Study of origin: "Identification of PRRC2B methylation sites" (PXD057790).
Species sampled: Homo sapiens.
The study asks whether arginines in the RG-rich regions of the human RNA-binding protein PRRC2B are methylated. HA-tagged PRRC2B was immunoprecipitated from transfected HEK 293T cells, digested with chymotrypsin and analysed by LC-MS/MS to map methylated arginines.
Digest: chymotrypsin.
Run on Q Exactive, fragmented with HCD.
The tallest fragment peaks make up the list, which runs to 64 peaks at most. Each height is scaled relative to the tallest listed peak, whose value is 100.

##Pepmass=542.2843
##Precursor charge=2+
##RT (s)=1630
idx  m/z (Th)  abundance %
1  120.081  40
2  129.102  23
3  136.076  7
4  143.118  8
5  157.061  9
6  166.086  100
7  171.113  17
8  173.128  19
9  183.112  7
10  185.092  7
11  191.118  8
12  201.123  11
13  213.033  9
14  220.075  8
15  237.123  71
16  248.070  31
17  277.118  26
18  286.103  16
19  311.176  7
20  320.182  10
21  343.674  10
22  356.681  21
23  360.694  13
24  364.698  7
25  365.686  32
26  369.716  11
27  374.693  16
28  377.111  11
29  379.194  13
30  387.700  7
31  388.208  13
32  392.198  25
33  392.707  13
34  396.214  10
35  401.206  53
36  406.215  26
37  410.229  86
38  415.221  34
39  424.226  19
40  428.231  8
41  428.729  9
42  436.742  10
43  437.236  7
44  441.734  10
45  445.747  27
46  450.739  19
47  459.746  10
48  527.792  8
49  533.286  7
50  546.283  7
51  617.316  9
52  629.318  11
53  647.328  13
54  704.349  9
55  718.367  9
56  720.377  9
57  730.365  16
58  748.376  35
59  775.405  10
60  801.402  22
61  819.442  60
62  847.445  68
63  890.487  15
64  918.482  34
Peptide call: RKTC[Carbamidomethyl]TTVAF
Est. probability: 0.99
Elemental formula: C46H78N14O14S
Calculated monoisotopic mass: 1082.5543 Da
Mass error: -0.2 ppm
Protein: Large ribosomal subunit protein eL8 (RPL7A, P62424)
Residues: 196-204
Organism: Homo sapiens
Neutral mass: 1082.554 Da
Peptide ends: one end was not made by the enzyme
Residues whose order the peaks leave open: R1-C4
Peak annotations: [(120.081, "F immonium"), (143.118, "int VA-CO"), (166.086, "y1"), (171.113, "int VA"), (173.128, "int TV-CO"), (183.112, "int TV-H2O"), (201.123, "int TV"), (237.123, "y2"), (365.686, "b6-H2O++"), (374.693, "b6++"), (415.221, "b7-H2O++"), (424.226, "b7++"), (437.236, "y4"), (450.739, "b8-H2O++"), (459.746, "b8++"), (546.283, "b4"), (629.318, "b5-H2O"), (647.328, "b5"), (720.377, "a6"), (730.365, "b6-H2O"), (748.376, "b6"), (847.445, "b7"), (890.487, "a8"), (918.482, "b8")]